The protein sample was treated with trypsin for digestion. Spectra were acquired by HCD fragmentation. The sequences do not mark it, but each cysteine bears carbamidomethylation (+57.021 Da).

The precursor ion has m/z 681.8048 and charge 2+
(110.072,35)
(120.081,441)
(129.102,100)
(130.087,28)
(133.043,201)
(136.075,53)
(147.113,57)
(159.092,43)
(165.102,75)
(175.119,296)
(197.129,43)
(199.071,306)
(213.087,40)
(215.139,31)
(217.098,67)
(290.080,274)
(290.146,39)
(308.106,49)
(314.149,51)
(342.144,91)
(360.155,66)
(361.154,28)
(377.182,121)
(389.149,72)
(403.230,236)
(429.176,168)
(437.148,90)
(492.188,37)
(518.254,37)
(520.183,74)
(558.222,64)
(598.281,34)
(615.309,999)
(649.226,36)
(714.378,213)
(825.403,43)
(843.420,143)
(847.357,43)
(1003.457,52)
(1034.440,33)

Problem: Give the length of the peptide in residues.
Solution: It has 11 residues.

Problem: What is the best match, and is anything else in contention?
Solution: [-17.0265]-QTFCEVPDLDR (99%)

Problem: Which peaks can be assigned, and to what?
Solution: Imm-F (120.081), Imm-C(cam) (133.043), y1 (175.119), internal VP (197.129), b2 (213.087), internal CE (290.080), y2 (290.146), internal FC (308.106), b3-H2O (342.144), b3 (360.155), internal CEV (389.149), y3 (403.230), internal FCE (437.148), a4 (492.188), y4 (518.254), b4 (520.183), y5-NH3 (598.281), y5 (615.309), b5 (649.226), y6 (714.378), y7-H2O (825.403), y7 (843.420), y8 (1003.457)

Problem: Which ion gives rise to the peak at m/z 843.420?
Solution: m/z 843.420: y7, the last 7 residues (EVPDLDR), charge 1+.

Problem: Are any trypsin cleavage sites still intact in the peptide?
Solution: Zero missed sites.

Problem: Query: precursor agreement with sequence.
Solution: By calculation the m/z is 681.8034, which means an error of +2.1 ppm.

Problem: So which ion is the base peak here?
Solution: The peak at m/z 615.309 belongs to y5, i.e. the last 5 residues (PDLDR), charge 1+.